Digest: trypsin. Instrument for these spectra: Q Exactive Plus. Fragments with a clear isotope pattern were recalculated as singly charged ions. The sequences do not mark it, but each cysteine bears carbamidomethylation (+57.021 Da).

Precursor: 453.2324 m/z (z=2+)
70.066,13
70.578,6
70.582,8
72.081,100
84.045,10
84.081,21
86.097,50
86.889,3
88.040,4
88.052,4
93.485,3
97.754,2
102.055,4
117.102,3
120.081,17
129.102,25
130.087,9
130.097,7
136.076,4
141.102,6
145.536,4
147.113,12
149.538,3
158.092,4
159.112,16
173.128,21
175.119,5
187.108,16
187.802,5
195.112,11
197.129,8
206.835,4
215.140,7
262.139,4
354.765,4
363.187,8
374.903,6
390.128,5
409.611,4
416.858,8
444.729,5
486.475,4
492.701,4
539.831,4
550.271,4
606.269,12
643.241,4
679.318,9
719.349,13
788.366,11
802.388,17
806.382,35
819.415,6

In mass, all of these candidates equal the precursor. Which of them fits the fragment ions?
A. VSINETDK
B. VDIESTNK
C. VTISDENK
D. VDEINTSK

Which one? A, VSINETDK. The number of matched b and y ions is 7 for A, 2 for B, 2 for C and 2 for D.

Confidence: 0.99
Explained peaks:
ion	m/z
y1	147.113
y2	262.139
y3	363.187
y5	606.269
y6	719.349
y7	806.382
b2	187.108
y1-H2O	129.102
y1-NH3	130.087
y7-H2O	788.366
a2	159.112
Imm-V	72.081
Imm-E-H2O	84.045
Imm-K-NH3	84.081
Imm-L/I	86.097
Imm-D	88.040
Imm-E	102.055